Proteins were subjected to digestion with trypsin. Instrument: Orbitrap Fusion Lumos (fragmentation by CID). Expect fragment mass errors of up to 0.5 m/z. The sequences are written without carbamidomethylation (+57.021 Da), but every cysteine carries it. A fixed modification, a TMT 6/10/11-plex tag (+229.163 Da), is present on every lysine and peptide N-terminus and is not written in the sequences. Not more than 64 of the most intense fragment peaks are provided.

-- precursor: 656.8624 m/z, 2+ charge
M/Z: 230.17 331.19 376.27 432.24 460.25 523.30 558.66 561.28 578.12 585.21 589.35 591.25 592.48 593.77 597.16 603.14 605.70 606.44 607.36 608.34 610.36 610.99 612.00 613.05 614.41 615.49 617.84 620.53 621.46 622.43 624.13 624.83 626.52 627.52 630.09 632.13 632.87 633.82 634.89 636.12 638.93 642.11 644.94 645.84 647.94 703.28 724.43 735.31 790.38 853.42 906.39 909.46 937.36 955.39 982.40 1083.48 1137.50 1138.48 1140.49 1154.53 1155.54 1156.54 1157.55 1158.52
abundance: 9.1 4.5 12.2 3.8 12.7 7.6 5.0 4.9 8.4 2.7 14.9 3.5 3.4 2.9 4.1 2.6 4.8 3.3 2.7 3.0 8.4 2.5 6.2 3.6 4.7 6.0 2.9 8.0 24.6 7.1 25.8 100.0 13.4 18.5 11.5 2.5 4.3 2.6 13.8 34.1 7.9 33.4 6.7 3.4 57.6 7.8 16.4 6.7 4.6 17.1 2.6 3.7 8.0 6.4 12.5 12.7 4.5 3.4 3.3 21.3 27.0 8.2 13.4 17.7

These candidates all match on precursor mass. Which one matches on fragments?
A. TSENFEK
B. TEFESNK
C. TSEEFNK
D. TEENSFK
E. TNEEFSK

The answer is D, TEENSFK. Matching the b and y ions to the spectrum gives 4 for A, 7 for B, 4 for C, 12 for D and 6 for E.

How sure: confident
Fragment ions: 647.94 (p-H2O++), 853.42 (y5), 724.43 (y4), 589.35 (b3), 460.25 (b2), 982.40 (y6), 376.27 (y1), 610.36 (y3), 937.36 (b6), 703.28 (b4), 523.30 (y2), 561.28 (a3), 790.38 (b5), 331.19 (b1), 432.24 (a2), 909.46 (a6)